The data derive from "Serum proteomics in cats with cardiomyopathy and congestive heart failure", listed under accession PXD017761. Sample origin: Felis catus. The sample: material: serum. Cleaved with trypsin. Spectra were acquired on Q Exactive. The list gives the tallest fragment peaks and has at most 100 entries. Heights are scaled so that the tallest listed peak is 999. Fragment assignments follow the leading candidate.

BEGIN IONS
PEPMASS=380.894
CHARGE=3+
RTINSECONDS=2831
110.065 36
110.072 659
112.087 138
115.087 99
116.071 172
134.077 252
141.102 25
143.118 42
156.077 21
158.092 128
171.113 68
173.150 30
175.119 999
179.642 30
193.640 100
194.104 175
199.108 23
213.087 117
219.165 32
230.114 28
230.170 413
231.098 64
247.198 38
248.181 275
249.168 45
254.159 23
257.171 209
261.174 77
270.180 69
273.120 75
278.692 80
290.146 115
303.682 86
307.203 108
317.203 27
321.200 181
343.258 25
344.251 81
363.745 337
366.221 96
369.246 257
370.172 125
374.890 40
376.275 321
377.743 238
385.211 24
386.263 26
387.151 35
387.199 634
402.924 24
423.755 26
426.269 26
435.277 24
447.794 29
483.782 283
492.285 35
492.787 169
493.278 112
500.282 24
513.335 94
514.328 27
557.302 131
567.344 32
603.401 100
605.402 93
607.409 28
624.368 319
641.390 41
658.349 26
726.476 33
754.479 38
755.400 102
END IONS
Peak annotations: 175.119 y1 +R; 290.146 y2 +D; 387.199 y3 +P; 194.104 y3++; 500.282 y4 +L; 755.400 y7 +SPA; 193.640 b1++ +(+229.16)-R; 641.390 b4 +SPA; 321.200 b4++; 754.479 b5 +L; 377.743 b5++; 426.269 b6++ +P; 483.782 b7++ +D; 158.092 y1-NH3; 273.120 y2-NH3; 370.172 y3-NH3; 624.368 b4-NH3; 374.890 precursor-H2O+++; 112.087 Imm-R-NH3; 230.170 whole tag
Candidates, best first:
#1 (+229.16)-RSPALPDR, 70%